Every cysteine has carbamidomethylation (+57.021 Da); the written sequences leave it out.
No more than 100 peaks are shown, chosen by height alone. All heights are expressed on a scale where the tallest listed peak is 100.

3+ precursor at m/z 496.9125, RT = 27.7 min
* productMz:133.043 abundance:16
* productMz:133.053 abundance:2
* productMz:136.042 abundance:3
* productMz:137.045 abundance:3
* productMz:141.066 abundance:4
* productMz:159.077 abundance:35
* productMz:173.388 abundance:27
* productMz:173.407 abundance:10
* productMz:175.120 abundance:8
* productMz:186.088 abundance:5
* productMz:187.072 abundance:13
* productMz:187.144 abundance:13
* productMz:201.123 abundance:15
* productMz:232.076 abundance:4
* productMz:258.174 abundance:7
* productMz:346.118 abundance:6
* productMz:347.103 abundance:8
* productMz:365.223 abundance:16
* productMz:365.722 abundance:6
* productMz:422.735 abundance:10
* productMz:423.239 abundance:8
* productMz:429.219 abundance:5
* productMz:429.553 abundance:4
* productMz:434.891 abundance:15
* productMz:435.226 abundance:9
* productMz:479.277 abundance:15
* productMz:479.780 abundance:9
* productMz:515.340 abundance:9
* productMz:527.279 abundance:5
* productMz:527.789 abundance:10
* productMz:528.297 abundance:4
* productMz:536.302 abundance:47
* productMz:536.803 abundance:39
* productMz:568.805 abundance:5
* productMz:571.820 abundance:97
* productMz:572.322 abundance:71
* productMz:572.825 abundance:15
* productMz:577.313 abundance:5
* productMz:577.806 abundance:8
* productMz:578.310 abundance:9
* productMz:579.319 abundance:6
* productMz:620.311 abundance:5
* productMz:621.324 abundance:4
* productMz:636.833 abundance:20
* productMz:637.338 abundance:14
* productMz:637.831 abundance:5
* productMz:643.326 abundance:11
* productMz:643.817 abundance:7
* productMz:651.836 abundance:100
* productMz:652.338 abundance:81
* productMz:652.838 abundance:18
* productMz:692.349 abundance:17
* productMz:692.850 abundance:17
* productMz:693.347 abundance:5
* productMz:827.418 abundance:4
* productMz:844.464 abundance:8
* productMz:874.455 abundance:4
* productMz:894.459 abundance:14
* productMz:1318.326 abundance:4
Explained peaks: 175.12 y1 | 515.34 y4 | 258.17 y4^2 | 365.22 y6^2 | 844.46 y7 | 422.74 y7^2 | 479.28 y8^2 | 536.30 y9^2 | 571.82 y10^2 | 651.84 y11^2 | 434.89 y11^3 | 187.07 b2 | 347.10 b3 | 527.79 y9-17^2 | 643.33 y11-17^2 | 159.08 a2 | 186.09 internal AN | 232.08 internal AC | 346.12 internal CAN | 133.04 imm(C(cam)) | 365.72 y6^2 iso1 | 423.24 y7^2 iso1 | 435.23 y11^3 iso1 | 479.78 y8^2 iso1 | 536.80 y9^2 iso1 | 572.32 y10^2 iso1 | 572.83 y10^2 iso2 | 652.34 y11^2 iso1 | 652.84 y11^2 iso2
Candidate peptides:
* DACANLDVDALRR (almost certain, 99%)
Mods: only the fixed ones | Precursor mass error: +0.4 ppm | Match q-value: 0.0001 | Source protein: Catalase-peroxidase (katG, A0A0D8FQQ1) | Residues: 55-67 | Observed mass: 1487.716 Da

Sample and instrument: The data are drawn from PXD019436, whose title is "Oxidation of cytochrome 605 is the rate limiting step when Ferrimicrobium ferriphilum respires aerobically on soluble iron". The sample was obtained from Ferrimicrobium acidiphilum DSM 19497. Conditions of this sample: run type: fraction series; strain: DSM 19497; material: cells; fraction: basic reverse phase fraction 06. The peptides result from digestion with trypsin. Acquisition: HCD on Orbitrap Fusion.